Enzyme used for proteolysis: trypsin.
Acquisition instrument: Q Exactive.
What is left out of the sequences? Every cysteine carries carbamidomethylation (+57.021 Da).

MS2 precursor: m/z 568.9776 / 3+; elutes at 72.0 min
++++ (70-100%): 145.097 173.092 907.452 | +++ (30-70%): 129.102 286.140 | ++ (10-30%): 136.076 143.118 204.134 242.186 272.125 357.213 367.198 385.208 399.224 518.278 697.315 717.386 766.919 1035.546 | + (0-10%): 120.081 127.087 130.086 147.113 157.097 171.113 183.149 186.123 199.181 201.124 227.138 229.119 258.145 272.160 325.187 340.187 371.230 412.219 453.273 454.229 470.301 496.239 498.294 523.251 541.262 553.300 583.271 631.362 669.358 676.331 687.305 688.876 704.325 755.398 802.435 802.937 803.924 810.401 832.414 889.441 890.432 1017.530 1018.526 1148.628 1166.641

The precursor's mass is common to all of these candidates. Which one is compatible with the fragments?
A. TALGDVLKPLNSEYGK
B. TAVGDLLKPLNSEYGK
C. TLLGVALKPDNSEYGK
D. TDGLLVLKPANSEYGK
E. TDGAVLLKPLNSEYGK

Option B. Counting the matched b and y ions gives 15 for A, 19 for B, 7 for C, 7 for D and 14 for E.

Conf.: 99%
Identified fragments: 129.102 [y1-H2O], 130.086 [y1-NH3], 136.076 [imm. Y], 143.118 [int AV-CO], 145.097 [a2], 147.113 [y1], 157.097 [int VG], 171.113 [int AV], 173.092 [b2], 186.123 [y2-H2O], 201.124 [int DL-CO], 204.134 [y2], 229.119 [int DL], 242.186 [int LK], 272.125 [int VGD], 272.160 [b3], 286.140 [int GDL], 325.187 [int PLN], 367.198 [y3], 385.208 [int VGDL], 399.224 [int GDLL], 412.219 [int PLNS], 454.229 [y8++], 470.301 [int DLLK], 496.239 [y4], 518.278 [y9++], 541.262 [int PLNSE], 583.271 [y5], 631.362 [y11++], 688.876 [y12++], 697.315 [y6], 704.325 [int PLNSEY], 717.386 [y13++], 766.919 [y14++], 802.435 [y15++], 802.937 [y15++ 13C], 810.401 [y7], 889.441 [y8-H2O], 890.432 [y8-NH3], 907.452 [y8], 1017.530 [y9-H2O], 1018.526 [y9-NH3], 1035.546 [y9], 1148.628 [y10]